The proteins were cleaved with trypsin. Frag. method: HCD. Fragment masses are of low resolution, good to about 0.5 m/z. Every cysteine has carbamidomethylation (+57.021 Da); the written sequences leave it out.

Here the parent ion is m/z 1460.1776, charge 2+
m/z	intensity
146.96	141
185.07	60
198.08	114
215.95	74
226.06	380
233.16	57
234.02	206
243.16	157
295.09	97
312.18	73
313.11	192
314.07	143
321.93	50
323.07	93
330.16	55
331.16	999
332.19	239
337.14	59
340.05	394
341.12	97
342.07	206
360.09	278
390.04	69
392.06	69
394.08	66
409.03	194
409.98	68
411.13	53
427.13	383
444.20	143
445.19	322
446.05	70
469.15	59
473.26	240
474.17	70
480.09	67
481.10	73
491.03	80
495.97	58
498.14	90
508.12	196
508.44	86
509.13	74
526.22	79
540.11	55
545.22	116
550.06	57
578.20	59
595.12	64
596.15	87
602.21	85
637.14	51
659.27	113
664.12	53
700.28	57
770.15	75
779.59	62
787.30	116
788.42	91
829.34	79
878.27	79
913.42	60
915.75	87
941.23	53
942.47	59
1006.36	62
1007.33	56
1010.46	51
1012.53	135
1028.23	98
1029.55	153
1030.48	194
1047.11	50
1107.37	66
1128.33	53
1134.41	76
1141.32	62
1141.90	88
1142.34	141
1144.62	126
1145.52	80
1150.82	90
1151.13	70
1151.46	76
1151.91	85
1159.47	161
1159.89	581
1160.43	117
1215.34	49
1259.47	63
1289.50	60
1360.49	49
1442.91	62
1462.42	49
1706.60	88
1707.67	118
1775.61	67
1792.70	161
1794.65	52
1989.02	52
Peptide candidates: {"[-17.0265]-QTFLEPQNSVSSEETDDNKQNTLPSK": 0.99}
Theoretical neutral mass: 2918.3418 Da | Explained intensity: 47% | Precursor neutral mass: 2918.341 Da
What each peak is: 146.96 (y1) | 185.07 (a2) | 215.95 (y2-18) | 234.02 (y2) | 313.11 (y3-18) | 331.16 (y3) | 342.07 (b3-18) | 360.09 (b3) | 427.13 (y4-17) | 444.20 (y4) | 445.19 (a4) | 473.26 (b4) | 474.17 (b4 M+1) | 545.22 (y5) | 602.21 (b5) | 659.27 (y6) | 787.30 (y7) | 913.42 (a8) | 915.75 (y8) | 941.23 (b8) | 1010.46 (b9-18) | 1012.53 (y9-17) | 1028.23 (b9) | 1029.55 (y9) | 1047.11 (y19(2+)) | 1144.62 (y10) | 1145.52 (y10 M+1) | 1159.89 (y21(2+)) | 1259.47 (y11) | 1360.49 (y12) | 1775.61 (b16) | 1792.70 (y16)